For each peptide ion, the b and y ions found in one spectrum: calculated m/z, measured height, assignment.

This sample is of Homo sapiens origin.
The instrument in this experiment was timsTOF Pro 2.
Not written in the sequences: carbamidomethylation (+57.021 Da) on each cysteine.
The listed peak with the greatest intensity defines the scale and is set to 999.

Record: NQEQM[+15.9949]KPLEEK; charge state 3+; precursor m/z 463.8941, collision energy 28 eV
276.155 999 y2+
405.198 496 y3+
518.282 548 y4+
615.335 496 y5+
743.430 297 y6+
890.465 361 y7+

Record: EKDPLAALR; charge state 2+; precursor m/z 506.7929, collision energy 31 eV
288.203 314 y2+
359.240 655 y3+
373.172 228 b3+
430.277 215 y4+
543.361 629 y5+
583.309 241 b5+
640.414 999 y6+
654.346 254 b6+
755.441 663 y7+
883.536 297 y8+

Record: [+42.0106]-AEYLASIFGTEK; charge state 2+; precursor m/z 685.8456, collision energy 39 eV
243.098 616 b2+
276.155 928 y2+
377.203 706 y3+
406.161 434 b3+
434.225 797 y4+
519.245 605 b4+
581.293 303 y5+
590.282 999 b5+
694.377 959 y6+
781.409 878 y7+
852.446 525 y8+
965.530 222 y9+
1128.594 706 y10+

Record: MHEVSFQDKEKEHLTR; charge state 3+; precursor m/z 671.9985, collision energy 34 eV
269.107 484 b2+
328.180 999 y5++
584.250 490 b5+
759.389 415 y12++
783.447 421 y6+
808.923 741 y13++
873.444 484 y14++
912.490 145 y7+
1155.612 295 y9+
1283.670 440 y10+

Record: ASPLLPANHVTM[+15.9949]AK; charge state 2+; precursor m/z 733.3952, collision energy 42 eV
256.129 218 b3+
365.185 442 y3+
369.213 819 b4+
466.233 382 y4+
482.297 748 b5+
565.301 470 y5+
579.350 295 b6+
702.360 415 y6+
816.403 366 y7+
887.440 186 y8+
901.489 142 b9+
984.493 999 y9+
1097.577 311 y10+
1210.661 262 y11+
1307.714 333 y12+

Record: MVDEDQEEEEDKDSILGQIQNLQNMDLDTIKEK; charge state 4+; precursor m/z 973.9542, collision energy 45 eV
231.116 635 b2+
276.155 383 y2+
346.143 698 b3+
404.250 553 y3+
475.186 390 b4+
481.264 616 y8++
517.334 471 y4+
546.784 578 y9++
618.382 528 y5+
718.271 119 b6+
733.409 390 y6+
845.427 716 y14++
846.493 270 y7+
847.314 521 b7+
896.857 616 b15++
901.969 635 y15++
953.399 502 b16++
961.520 465 y8+
965.999 509 y16++
976.356 176 b8+
981.910 132 b17++
994.510 999 y17++
1045.939 609 b18++
1051.052 157 y18++
1092.561 521 y9+
1102.481 226 b19++
1107.594 716 y19++
1151.110 490 y20++
1166.510 396 b20++
1206.604 358 y10+
1208.623 239 y21++
1223.532 138 b21++
1234.442 339 b10+
1272.671 521 y22++
1334.662 189 y11+
1394.705 427 y24++
1459.227 314 y25++
1524.158 126 b26++
1561.789 364 y13+
1679.622 170 b14+